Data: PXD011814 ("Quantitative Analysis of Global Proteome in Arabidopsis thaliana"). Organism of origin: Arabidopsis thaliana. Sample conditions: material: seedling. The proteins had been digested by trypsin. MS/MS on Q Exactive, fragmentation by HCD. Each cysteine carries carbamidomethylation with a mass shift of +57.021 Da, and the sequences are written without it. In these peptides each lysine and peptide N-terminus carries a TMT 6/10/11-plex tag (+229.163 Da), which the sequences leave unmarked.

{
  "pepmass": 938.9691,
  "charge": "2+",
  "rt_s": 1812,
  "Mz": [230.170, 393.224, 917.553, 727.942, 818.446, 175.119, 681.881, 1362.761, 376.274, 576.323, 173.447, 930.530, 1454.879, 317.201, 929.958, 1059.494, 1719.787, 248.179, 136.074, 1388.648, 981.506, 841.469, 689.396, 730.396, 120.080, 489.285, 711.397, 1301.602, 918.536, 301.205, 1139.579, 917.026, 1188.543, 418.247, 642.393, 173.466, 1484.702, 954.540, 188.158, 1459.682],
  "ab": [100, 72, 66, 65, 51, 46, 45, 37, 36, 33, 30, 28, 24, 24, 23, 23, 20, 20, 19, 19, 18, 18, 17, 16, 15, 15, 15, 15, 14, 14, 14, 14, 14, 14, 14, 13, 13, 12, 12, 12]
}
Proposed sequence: STASLEYTGMVDAFR, 99%
Modified residues: only the fixed ones; Mass error: -0.2 ppm; Matched intensity: 52%; Backbone bonds with an ion: 10 of 14; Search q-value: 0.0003; Residues the ladder does not order: T8-G9, M10-D12, A13-F14
Labelled peaks:
y1: 175.119
y3: 393.224
y9: 1059.494
y10: 1188.543
y11: 1301.602
y12: 1388.648
y13: 1459.682
b1: 317.201
b2: 418.247
b3: 489.285
b4: 576.323
b5: 689.396
b6: 818.446
b7: 981.506
b9: 1139.579
b12: 1484.702
precursor-H2O++: 929.958
immonium F: 120.080
immonium Y: 136.074
cleaved tag: 230.170